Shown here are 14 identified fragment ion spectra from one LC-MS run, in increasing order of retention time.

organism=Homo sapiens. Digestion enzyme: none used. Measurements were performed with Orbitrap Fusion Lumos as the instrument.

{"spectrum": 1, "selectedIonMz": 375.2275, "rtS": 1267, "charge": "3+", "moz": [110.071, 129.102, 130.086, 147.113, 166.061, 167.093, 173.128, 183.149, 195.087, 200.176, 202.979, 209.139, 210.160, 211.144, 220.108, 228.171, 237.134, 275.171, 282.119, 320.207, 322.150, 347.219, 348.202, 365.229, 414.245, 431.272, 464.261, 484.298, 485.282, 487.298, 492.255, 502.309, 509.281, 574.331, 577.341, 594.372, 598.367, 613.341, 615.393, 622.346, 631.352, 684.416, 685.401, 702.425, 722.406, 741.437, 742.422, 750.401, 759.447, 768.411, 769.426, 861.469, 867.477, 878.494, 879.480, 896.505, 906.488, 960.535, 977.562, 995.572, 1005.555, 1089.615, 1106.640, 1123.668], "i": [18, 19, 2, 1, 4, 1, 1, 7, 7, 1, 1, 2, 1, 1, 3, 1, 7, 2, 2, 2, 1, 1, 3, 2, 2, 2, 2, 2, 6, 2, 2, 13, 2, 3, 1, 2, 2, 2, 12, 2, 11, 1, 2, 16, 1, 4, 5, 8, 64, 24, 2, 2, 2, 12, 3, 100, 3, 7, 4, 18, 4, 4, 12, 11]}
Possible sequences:
* KVHGSLARAGK: 99%
Mass error: -1.3 ppm | Explained intensity: 77% | Measured neutral mass: 1122.661 Da
Annotated peaks:
mz,ion
147.113,y(1)
275.171,y(3)
431.272,y(4)
502.309,y(5)
615.393,y(6)
702.425,y(7)
759.447,y(8)
896.505,y(9)
995.572,y(10)
228.171,b(2)
365.229,b(3)
509.281,b(5)
977.562,b(10)
129.102,y(1)-18
130.086,y(1)-17
414.245,y(4)-17
485.282,y(5)-17
598.367,y(6)-17
684.416,y(7)-18
685.401,y(7)-17
741.437,y(8)-18
742.422,y(8)-17
878.494,y(9)-18
879.480,y(9)-17
210.160,b(2)-18
211.144,b(2)-17
347.219,b(3)-18
348.202,b(3)-17
492.255,b(5)-17
960.535,b(10)-17
200.176,a(2)
1123.668,parent
167.093,internal HG-28
195.087,internal HG
209.139,internal VH-28
237.134,internal VH
282.119,internal HGS
110.071,imm. H

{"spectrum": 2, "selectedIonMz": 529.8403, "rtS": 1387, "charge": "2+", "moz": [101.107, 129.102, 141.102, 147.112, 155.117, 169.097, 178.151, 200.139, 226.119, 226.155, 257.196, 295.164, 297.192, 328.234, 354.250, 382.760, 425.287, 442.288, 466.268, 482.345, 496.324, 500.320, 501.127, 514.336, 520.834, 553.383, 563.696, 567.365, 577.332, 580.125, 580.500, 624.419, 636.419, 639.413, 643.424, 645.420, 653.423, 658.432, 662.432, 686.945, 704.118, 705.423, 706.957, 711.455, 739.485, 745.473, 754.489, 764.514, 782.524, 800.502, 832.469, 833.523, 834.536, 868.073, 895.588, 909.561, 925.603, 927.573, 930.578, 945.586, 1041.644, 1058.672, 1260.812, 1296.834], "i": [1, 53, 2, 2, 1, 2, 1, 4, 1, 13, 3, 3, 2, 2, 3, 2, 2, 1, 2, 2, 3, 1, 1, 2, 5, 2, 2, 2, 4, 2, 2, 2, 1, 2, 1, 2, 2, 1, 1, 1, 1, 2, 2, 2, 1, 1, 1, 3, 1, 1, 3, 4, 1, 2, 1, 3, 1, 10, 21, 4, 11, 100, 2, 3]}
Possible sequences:
* KPKKPGKYI: 99%
Mass error: +1.2 ppm | Explained intensity: 54% | Measured neutral mass: 1057.666 Da
Annotated peaks:
mz,ion
295.164,y(2)
577.332,y(5)
705.423,y(6)
833.523,y(7)
930.578,y(8)
226.155,b(2)
354.250,b(3)
482.345,b(4)
636.419,b(6)
764.514,b(7)
382.760,b(7)(2+)
927.573,b(8)
909.561,b(8)-18
101.107,a(1)
520.834,parent-18(2+)
1058.672,parent

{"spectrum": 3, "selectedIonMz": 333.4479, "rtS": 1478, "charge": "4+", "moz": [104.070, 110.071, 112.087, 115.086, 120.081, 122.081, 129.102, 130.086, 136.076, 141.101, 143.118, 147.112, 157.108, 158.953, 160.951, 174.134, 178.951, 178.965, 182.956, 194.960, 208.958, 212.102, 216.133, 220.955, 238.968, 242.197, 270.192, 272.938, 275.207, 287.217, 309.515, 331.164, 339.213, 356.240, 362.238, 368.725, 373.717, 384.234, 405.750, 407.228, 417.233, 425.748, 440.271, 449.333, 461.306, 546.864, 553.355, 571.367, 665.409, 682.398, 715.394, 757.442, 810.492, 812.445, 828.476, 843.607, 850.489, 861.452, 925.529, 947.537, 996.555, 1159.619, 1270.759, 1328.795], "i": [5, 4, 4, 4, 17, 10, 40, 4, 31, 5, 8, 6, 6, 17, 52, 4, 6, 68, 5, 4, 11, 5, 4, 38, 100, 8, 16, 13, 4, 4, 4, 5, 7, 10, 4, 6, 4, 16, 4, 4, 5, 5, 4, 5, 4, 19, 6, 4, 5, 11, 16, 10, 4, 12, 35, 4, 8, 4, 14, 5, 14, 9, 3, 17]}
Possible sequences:
* RLNPNASRKKF: 90%
Mass error: -0.3 ppm | Explained intensity: 13% | Measured neutral mass: 1329.762 Da
Annotated peaks:
mz,ion
665.409,y(5)
368.725,y(6)(2+)
850.489,y(7)
425.748,y(7)(2+)
947.537,y(8)
270.192,b(2)
384.234,b(3)
417.233,y(7)-17(2+)
242.197,a(2)
356.240,a(3)
112.087,imm. R-17
120.081,imm. F

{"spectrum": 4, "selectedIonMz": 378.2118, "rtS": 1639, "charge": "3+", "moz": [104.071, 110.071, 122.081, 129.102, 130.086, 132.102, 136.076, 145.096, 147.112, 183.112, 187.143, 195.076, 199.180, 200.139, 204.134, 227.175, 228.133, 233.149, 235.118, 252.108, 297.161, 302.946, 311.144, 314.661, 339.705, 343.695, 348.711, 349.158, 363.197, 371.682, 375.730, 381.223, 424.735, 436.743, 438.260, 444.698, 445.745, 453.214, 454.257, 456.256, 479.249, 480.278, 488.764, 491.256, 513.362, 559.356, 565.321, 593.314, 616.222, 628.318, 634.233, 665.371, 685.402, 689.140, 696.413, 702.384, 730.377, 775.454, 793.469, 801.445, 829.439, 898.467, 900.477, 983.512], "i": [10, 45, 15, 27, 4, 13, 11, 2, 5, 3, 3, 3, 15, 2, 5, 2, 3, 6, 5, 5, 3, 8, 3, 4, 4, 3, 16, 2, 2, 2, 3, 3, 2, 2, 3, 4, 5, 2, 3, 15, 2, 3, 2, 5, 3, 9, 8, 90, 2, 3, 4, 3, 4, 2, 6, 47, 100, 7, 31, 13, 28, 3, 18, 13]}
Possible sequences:
* RVAEHHVATL: 99%
Mass error: -1.2 ppm | Explained intensity: 52% | Measured neutral mass: 1131.614 Da
Annotated peaks:
mz,ion
132.102,y(1)
233.149,y(2)
488.764,y(9)(2+)
456.256,b(4)
593.314,b(5)
297.161,b(5)(2+)
730.377,b(6)
829.439,b(7)
900.477,b(8)
983.512,b(9)-18
565.321,a(5)
801.445,a(7)
110.071,imm. H

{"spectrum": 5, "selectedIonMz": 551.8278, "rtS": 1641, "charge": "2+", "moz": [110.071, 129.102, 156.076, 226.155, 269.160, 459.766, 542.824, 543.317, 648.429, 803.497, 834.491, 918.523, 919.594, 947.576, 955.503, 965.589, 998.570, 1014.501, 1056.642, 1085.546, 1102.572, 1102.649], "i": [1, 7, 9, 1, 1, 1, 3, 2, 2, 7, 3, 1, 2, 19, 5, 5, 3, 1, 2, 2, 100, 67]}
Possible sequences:
* ALDKRHLLH: 99%
Mass error: +0.3 ppm | Explained intensity: 47% | Measured neutral mass: 1101.641 Da
Annotated peaks:
mz,ion
156.076,y(1)
269.160,y(2)
803.497,y(6)
918.523,y(7)
459.766,y(7)(2+)
834.491,b(7)
947.576,b(8)
542.824,parent-18(2+)
543.317,parent-17(2+)
1102.649,parent
110.071,imm. H

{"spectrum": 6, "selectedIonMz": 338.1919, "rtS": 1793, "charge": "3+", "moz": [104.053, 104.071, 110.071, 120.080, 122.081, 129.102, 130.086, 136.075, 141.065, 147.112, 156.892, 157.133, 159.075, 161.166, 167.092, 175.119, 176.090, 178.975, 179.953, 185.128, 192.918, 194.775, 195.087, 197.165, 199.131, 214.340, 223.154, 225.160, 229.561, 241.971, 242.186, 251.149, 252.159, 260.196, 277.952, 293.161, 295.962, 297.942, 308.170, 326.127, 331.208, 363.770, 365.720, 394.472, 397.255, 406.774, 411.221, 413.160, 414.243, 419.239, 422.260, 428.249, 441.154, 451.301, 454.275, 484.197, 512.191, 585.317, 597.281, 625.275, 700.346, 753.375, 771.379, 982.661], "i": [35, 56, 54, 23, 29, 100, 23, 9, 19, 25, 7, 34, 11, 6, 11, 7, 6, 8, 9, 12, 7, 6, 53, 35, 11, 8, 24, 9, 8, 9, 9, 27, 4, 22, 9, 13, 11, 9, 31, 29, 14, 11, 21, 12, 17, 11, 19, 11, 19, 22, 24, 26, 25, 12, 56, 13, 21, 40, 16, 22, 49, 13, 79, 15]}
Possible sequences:
* KIADMGHLK: 99%
Mass error: +0.3 ppm | Explained intensity: 50% | Measured neutral mass: 1011.554 Da
Annotated peaks:
mz,ion
147.112,y(1)
260.196,y(2)
397.255,y(3)
199.131,y(3)(2+)
454.275,y(4)
585.317,y(5)
293.161,y(5)(2+)
700.346,y(6)
771.379,y(7)
242.186,b(2)
428.249,b(4)
753.375,b(7)
129.102,y(1)-18
130.086,y(1)-17
225.160,b(2)-17
411.221,b(4)-17
308.170,internal GHL
326.127,internal MGH
441.154,internal DMGH
104.053,imm. M
110.071,imm. H

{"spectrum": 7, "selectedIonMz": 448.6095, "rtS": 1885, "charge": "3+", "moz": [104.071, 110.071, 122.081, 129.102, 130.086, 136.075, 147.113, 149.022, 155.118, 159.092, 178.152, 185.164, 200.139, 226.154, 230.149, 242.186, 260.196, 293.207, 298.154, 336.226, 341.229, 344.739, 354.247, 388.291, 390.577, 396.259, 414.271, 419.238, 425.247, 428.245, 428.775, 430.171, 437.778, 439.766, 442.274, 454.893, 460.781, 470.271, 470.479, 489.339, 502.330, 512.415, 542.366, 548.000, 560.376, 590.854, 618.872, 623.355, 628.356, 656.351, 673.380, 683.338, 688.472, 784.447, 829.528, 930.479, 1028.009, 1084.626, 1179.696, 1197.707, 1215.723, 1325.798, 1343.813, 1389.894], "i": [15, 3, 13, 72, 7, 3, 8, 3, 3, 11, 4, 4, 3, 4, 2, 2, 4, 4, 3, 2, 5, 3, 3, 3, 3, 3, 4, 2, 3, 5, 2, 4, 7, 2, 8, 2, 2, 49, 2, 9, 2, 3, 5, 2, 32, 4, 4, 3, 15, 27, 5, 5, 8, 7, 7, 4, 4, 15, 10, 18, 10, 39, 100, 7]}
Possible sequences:
* RLAEWKATKLK: 99%
Mass error: -1.4 ppm | Explained intensity: 70% | Measured neutral mass: 1342.807 Da
Annotated peaks:
mz,ion
147.113,y(1)
260.196,y(2)
388.291,y(3)
489.339,y(4)
560.376,y(5)
688.472,y(6)
344.739,y(6)(2+)
437.778,y(7)(2+)
341.229,b(3)
470.271,b(4)
656.351,b(5)
784.447,b(6)
428.245,b(7)(2+)
1084.626,b(9)
1197.707,b(10)
129.102,y(1)-18
130.086,y(1)-17
242.186,y(2)-18
542.366,y(5)-18
336.226,y(6)-17(2+)
428.775,y(7)-18(2+)
419.238,b(7)-18(2+)
1179.696,b(10)-18
442.274,a(4)
628.356,a(5)
1343.813,parent
414.271,internal ATKL
159.092,imm. W

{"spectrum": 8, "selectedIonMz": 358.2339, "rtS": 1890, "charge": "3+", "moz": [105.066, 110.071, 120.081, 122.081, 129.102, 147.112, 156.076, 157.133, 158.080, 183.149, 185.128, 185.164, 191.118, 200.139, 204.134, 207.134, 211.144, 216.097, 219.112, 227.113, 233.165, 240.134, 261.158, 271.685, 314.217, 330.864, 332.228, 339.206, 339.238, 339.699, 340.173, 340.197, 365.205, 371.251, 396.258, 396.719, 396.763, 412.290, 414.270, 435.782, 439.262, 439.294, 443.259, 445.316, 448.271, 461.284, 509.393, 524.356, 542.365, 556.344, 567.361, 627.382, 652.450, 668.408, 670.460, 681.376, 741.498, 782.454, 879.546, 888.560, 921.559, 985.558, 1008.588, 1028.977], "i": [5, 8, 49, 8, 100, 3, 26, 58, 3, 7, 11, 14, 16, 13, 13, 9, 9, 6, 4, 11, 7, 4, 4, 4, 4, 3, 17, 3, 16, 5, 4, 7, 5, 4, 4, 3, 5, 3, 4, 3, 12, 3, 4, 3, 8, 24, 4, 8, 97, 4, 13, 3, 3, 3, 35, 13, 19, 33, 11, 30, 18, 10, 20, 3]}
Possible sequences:
* ALFAKPLKGK: 99%
Mass error: -0.5 ppm | Explained intensity: 54% | Measured neutral mass: 1071.680 Da
Annotated peaks:
mz,ion
147.112,y(1)
204.134,y(2)
332.228,y(3)
445.316,y(4)
542.365,y(5)
271.685,y(5)(2+)
670.460,y(6)
741.498,y(7)
371.251,y(7)(2+)
888.560,y(8)
185.128,b(2)
129.102,y(1)-18
314.217,y(3)-18
157.133,a(2)
339.238,internal KPL
396.258,internal PLKG
120.081,imm. F

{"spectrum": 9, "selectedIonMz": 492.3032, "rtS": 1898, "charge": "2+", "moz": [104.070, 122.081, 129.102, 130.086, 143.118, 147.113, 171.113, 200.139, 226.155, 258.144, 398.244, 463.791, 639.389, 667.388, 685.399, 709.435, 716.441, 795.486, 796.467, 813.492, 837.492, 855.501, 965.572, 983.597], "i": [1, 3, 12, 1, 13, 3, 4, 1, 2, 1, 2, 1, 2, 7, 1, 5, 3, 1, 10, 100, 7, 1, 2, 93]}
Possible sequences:
* GLPTRALQK: 99%
Mass error: -0.5 ppm | Explained intensity: 95% | Measured neutral mass: 982.592 Da
Annotated peaks:
mz,ion
147.113,y(1)
716.441,y(6)
813.492,y(7)
463.791,y(8)(2+)
171.113,b(2)
709.435,b(7)
837.492,b(8)
129.102,y(1)-18
130.086,y(1)-17
258.144,y(2)-17
795.486,y(7)-18
796.467,y(7)-17
398.244,y(7)-18(2+)
143.118,a(2)
983.597,parent
667.388,internal PTRALQ

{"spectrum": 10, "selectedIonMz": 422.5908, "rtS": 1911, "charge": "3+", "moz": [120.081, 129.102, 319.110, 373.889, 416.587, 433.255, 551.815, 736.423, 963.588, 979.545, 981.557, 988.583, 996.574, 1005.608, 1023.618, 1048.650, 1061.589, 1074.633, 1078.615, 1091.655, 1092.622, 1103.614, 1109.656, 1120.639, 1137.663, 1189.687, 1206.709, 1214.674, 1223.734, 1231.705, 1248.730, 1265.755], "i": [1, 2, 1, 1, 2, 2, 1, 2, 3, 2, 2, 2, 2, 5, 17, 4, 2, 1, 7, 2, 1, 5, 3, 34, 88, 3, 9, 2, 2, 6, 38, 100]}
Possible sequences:
* RIYFRLRNK: 90%
Mass error: -0.9 ppm | Explained intensity: 36% | Measured neutral mass: 1264.751 Da
Annotated peaks:
mz,ion
996.574,y(7)
1109.656,y(8)
433.255,b(3)
736.423,b(5)
1005.608,b(7)
129.102,y(1)-18
979.545,y(7)-17
1092.622,y(8)-17
988.583,b(7)-17
551.815,b(8)-17(2+)
416.587,parent-18(3+)
1265.755,parent
120.081,imm. F

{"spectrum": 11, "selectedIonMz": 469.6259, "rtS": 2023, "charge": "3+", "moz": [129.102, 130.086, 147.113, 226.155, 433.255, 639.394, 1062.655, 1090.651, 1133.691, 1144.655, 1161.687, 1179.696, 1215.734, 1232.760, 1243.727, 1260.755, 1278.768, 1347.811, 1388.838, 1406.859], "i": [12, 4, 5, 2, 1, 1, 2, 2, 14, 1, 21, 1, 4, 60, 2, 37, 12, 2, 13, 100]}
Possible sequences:
* RLYPLRKYAVK: 90%
Mass error: +0.1 ppm | Explained intensity: 88% | Measured neutral mass: 1405.856 Da
Annotated peaks:
mz,ion
147.113,y(1)
433.255,b(3)
1090.651,b(8)
1161.687,b(9)
1260.755,b(10)
129.102,y(1)-18
130.086,y(1)-17
1144.655,b(9)-17
1243.727,b(10)-17
1062.655,a(8)
1133.691,a(9)
1232.760,a(10)
1406.859,parent

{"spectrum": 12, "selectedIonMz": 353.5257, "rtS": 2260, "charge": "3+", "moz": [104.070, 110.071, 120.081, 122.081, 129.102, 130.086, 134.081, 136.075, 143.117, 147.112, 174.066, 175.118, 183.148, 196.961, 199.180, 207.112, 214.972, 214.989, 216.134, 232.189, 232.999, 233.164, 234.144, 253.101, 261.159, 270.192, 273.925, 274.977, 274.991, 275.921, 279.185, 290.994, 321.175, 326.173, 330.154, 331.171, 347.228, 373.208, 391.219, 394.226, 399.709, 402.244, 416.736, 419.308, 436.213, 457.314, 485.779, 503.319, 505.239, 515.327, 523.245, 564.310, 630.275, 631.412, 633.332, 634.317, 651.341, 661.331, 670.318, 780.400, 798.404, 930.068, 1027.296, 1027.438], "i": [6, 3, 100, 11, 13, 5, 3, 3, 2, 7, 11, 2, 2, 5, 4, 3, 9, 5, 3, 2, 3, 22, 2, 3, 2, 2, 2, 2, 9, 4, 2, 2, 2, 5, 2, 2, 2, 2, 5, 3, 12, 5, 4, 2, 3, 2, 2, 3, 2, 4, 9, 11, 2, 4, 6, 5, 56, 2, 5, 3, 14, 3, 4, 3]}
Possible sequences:
* FLFSSRSSK: 99%
Mass error: -0.4 ppm | Explained intensity: 61% | Measured neutral mass: 1057.555 Da
Annotated peaks:
mz,ion
147.112,y(1)
234.144,y(2)
321.175,y(3)
564.310,y(5)
651.341,y(6)
326.173,y(6)(2+)
798.404,y(7)
399.709,y(7)(2+)
261.159,b(2)
129.102,y(1)-18
130.086,y(1)-17
216.134,y(2)-18
633.332,y(6)-18
634.317,y(6)-17
780.400,y(7)-18
233.164,a(2)
331.171,internal SSR
120.081,imm. F

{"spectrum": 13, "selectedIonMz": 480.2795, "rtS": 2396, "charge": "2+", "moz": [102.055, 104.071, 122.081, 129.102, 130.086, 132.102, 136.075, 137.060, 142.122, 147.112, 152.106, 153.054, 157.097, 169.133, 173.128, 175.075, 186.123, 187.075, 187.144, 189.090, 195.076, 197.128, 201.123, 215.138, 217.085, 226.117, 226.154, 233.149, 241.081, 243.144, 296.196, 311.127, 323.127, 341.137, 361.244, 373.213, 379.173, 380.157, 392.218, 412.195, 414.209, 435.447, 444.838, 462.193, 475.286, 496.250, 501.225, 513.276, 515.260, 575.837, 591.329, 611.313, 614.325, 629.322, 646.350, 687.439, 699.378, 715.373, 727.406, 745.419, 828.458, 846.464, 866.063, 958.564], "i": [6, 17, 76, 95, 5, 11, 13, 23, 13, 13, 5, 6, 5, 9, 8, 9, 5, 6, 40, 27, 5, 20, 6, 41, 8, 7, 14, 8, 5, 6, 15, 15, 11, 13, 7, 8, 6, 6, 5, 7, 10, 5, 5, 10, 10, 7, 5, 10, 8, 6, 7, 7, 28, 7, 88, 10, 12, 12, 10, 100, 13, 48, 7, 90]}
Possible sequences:
* LTVGNNKTL: 99%
Mass error: -0.3 ppm | Explained intensity: 39% | Measured neutral mass: 958.544 Da
Annotated peaks:
mz,ion
132.102,y(1)
233.149,y(2)
361.244,y(3)
475.286,y(4)
646.350,y(6)
745.419,y(7)
373.213,y(7)(2+)
846.464,y(8)
215.138,b(2)
727.406,b(7)
828.458,b(8)
629.322,y(6)-17
197.128,b(2)-18
296.196,b(3)-18
187.144,a(2)
414.209,internal GNNK

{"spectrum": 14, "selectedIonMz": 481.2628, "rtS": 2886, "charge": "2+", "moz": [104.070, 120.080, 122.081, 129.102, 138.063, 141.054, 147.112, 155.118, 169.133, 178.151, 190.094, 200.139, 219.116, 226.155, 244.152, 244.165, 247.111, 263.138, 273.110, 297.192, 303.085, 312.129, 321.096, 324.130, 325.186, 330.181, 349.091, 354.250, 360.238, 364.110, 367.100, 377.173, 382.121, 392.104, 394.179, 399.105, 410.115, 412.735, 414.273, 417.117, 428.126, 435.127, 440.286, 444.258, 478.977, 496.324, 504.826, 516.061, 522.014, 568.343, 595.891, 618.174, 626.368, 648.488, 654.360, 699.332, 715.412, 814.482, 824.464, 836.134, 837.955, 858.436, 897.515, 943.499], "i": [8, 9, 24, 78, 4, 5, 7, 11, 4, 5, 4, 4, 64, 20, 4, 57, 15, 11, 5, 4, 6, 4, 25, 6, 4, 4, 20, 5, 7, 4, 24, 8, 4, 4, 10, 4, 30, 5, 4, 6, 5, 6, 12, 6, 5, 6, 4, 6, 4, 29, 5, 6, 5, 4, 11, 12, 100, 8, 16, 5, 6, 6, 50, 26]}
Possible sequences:
* M(ox)VFGAPVPK: 99%
Mass error: +0.8 ppm | Explained intensity: 49% | Measured neutral mass: 960.511 Da
Annotated peaks:
mz,ion
147.112,y(1)
244.165,y(2)
440.286,y(4)
568.343,y(6)
715.412,y(7)
814.482,y(8)
247.111,b(2)
394.179,b(3)
129.102,y(1)-18
226.155,y(2)-18
330.181,b(3)-64
654.360,b(7)-64
219.116,a(2)
325.186,internal GAPV
120.080,imm. F